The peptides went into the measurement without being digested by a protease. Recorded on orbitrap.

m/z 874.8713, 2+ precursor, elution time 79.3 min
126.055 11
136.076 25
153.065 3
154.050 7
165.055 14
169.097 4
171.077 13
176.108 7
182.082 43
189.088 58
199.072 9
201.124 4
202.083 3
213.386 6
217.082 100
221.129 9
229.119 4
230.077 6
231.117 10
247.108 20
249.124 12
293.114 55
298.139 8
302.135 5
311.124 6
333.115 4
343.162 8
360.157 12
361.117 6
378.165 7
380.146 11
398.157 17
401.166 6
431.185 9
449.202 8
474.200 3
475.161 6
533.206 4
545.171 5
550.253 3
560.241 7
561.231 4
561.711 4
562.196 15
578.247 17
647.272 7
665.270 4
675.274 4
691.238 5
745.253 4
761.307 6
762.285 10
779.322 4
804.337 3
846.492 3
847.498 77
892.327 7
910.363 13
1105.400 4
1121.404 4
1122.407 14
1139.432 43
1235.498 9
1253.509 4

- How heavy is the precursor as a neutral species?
  Subtract 1.00728 from the m/z and multiply the result by 2: 1747.728 Da.

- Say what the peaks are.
  217.082 is ES internal, 189.088 is ES-CO internal, 293.114 is y2-H2O, 182.082 is y1, 1139.432 is b10, 136.076 is Imm-Y, 578.247 is b5, 398.157 is y3, 1122.407 is b10-NH3, 910.363 is b8, 360.157 is b3-H2O, 249.124 is b2, 380.146 is y3-H2O, 1235.498 is b11-NH3, 221.129 is a2, 199.072 is ES-H2O internal, 343.162 is NDL internal, 449.202 is b4, 560.241 is b5-H2O, 647.272 is b6-H2O, 378.165 is b3, 230.077 is ND internal, 761.307 is b7-H2O, 311.124 is y2, 475.161 is NMND internal, 361.117 is MND internal, 302.135 is TEA internal, 779.322 is b7, 229.119 is DL internal, 201.124 is DL-CO internal, 550.253 is a5, 474.200 is MNDL internal, 202.083 is SN internal

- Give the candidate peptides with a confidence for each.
  FTEAESNMNDLVSEY [almost certain]

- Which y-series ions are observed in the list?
  y1, y2 and y3.